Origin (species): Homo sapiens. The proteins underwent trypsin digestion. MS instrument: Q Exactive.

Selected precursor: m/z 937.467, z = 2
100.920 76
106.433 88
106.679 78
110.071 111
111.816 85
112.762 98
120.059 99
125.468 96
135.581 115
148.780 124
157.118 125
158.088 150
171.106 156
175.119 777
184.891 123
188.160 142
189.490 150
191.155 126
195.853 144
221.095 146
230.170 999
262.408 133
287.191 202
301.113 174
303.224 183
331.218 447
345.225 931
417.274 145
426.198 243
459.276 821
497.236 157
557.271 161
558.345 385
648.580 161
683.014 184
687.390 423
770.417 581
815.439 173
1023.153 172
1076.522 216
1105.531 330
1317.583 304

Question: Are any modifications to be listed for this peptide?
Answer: Yes. To be listed: a TMT 6/10/11-plex tag on the N-terminus and carbamidomethylation on C6.

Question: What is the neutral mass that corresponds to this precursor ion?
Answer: 1872.919 Da; that is (m/z − 1.00728) times 2.

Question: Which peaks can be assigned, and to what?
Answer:
m/z 175.119: y1 +R
m/z 345.225: y3 +AV
m/z 770.417: y7
m/z 331.218: b1 +(tmt)-T
m/z 459.276: b2 +Q
m/z 558.345: b3 +V
m/z 687.390: b4 +E
m/z 815.439: b5 +Q
m/z 557.271: y5-NH3
m/z 303.224: a1
m/z 301.113: internal-NDA
m/z 426.198: internal-PVND
m/z 497.236: internal-PVNDA
m/z 230.170: intact tag

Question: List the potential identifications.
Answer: (tmt)-TQVEQC(cam)EPVNDAVR (99%)

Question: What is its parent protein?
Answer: Glycogen [starch] synthase, liver (GYS2, P54840), residues 76 to 89.

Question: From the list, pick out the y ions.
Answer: y1, y3 and y7.

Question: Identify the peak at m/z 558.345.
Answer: m/z 558.345 = b3; the first 3 residues (TQV), charge 1+.

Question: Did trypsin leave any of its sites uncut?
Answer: No, none.